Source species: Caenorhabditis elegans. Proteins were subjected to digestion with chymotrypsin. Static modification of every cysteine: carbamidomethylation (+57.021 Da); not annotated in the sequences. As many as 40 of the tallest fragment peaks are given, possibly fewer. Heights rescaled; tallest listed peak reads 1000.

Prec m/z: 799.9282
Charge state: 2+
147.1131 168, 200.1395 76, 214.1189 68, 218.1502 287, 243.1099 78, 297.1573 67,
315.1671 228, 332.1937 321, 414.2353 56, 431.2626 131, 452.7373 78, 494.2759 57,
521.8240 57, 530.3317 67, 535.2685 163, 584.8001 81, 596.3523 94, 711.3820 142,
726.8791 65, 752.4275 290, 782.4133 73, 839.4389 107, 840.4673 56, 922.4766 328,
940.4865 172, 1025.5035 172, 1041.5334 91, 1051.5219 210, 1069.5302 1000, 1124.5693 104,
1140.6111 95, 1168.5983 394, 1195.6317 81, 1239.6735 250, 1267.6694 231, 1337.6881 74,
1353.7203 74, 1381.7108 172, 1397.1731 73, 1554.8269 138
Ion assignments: y1 (147.1131) | y2-H2O (200.1395) | internal-VN (214.1189) | y2 (218.1502) | y3-NH3 (315.1671) | y3 (332.1937) | y4-NH3 (414.2353) | y4 (431.2626) | y5 (530.3317) | b10²⁺ (535.2685) | b11²⁺ (584.8001) | b5 (596.3523) | b6 (711.3820) | b14²⁺ (726.8791) | b7 (782.4133) | b8 (839.4389) | b9-H2O (922.4766) | b9 (940.4865) | a10 (1041.5334) | b10-H2O (1051.5219) | b10 (1069.5302) | a11 (1140.6111) | b11 (1168.5983) | a12 (1239.6735) | b12 (1267.6694) | a13 (1353.7203) | b13 (1381.7108)
Best match: TPRIQDAGTEVVNAK
ID confidence: very strong
Precursor mass error: -0.3 ppm
Explained intensity: 80%
Taxon: Caenorhabditis elegans
Termini: one end was not made by the enzyme